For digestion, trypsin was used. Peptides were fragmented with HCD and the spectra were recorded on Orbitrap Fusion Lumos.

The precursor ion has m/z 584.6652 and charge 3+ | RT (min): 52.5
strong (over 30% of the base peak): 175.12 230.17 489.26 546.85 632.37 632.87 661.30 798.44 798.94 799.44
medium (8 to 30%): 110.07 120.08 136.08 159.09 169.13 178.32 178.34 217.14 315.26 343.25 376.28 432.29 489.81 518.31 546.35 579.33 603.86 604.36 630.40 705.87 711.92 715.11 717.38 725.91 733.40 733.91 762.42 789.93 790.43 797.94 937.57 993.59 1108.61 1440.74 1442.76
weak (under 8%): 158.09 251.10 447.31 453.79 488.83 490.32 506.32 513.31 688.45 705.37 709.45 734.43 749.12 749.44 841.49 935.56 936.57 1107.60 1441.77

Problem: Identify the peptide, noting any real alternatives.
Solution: [TMT6plex]-LYK[TMT6plex]IN[Deamidated]GDWQR, very high, 99%

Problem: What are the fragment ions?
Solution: b7(2+) iso1 at 632.87, whole tag at 230.17, b7(2+) at 632.37, y3 at 489.26, y1 at 175.12, y5 at 661.30, b5(2+) iso1 at 546.85, b5(2+) at 546.35, immonium W at 159.09, immonium Y at 136.08, b1 at 343.25, b3(2+) at 432.29, a1 at 315.26, y1-NH3 at 158.09, b4(2+) at 488.83, y9(2+) at 705.37, int. YK[TMT6plex]IN[Deamidated] at 749.44, b2 at 506.32

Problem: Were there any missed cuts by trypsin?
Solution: Yes; the enzyme missed 1, after K3.

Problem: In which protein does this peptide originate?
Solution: Leucine-rich PPR motif-containing protein, mitochondrial (LRPPRC, P42704), residues 964 to 973.

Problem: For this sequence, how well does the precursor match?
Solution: The theoretical m/z is 584.6663, which gives an error of -2.0 ppm.

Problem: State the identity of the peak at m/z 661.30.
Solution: That's y5 at m/z 661.30, in other words the last 5 residues (GDWQR), charge 1+.